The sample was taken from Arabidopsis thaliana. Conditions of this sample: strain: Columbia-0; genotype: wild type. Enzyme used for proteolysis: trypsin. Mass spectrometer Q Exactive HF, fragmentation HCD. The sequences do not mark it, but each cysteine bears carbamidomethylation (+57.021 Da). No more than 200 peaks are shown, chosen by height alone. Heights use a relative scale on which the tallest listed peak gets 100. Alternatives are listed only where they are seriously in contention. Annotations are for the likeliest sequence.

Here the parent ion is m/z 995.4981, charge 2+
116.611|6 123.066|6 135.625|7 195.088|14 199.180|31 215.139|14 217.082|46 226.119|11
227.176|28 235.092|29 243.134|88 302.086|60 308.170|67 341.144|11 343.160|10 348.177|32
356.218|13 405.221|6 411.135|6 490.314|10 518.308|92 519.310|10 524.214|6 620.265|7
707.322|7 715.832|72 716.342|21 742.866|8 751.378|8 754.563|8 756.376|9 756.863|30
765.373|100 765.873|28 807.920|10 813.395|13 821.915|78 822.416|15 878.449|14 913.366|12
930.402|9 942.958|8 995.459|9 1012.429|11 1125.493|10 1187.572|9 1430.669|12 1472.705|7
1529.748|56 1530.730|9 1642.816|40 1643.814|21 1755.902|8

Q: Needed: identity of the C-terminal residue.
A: Serine, S.

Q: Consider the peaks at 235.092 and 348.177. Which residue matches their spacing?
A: The interval measures 113.085 and matches leucine or isoleucine (L/I), residue mass 113.084.

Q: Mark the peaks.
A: b2+ (195.09), II-CO internal (199.18), IE-CO internal (215.14), y2-H2O+ (217.08), PQ internal (226.12), II internal (227.18), y2+ (235.09), IE internal (243.13), b3+ (308.17), PQD internal (341.14), NEV internal (343.16), y3+ (348.18), IIE internal (356.22), b4+ (405.22), a5+ (490.31), b5+ (518.31), b5+ isotope (519.31), b13-NH3++ (707.32), b13++ (715.83), b14-H2O++ (756.38), b14-NH3++ (756.86), b14++ (765.37), b14++ isotope (765.87), b15-NH3++ (813.40), b15++ (821.92), b15++ isotope (822.42), b16++ (878.45), b17++ (942.96), b11+ (1187.57), b13+ (1430.67), y13+ (1472.71), b14+ (1529.75), b15+ (1642.82), b15+ isotope (1643.81), b16+ (1755.90)

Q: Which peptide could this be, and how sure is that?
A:
1. GHLPLPQDSNQNEVIIES [99%]

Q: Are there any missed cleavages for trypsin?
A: No.

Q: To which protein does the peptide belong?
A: Cinnamoyl-CoA reductase 2 (CCR2, Q9SAH9), residues 315 to 332.